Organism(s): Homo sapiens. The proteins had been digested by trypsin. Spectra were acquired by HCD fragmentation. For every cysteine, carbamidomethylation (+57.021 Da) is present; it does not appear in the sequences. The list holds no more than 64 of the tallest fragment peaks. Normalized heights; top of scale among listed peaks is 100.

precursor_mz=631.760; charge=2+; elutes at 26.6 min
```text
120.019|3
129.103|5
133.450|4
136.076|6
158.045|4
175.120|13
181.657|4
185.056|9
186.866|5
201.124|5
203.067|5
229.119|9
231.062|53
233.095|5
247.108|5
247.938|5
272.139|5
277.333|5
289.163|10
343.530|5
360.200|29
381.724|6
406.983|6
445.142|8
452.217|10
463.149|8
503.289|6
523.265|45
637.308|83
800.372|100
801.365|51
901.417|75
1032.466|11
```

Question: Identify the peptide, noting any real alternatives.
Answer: N(deam)DMTYNYANR
Certainty: high, 99%

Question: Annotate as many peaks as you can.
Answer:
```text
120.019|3 [?]
129.103|5 [?]
133.450|4 [?]
136.076|6 [Imm-Y]
158.045|4 [?]
175.120|13 [y1]
181.657|4 [?]
185.056|9 [?]
186.866|5 [?]
201.124|5 [?]
203.067|5 [a2]
229.119|9 [?]
231.062|53 [b2]
233.095|5 [MT internal]
247.108|5 [?]
247.938|5 [?]
272.139|5 [y2-NH3]
277.333|5 [?]
289.163|10 [y2]
343.530|5 [?]
360.200|29 [y3]
381.724|6 [?]
406.983|6 [?]
445.142|8 [b4-H2O]
452.217|10 [?]
463.149|8 [b4]
503.289|6 [?]
523.265|45 [y4]
637.308|83 [y5]
800.372|100 [y6]
801.365|51 [?]
901.417|75 [y7]
1032.466|11 [y8]
```

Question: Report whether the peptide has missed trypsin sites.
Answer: Zero.

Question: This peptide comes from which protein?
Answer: AT-rich interactive domain-containing protein 1A (ARID1A, O14497), residues 1502 to 1511.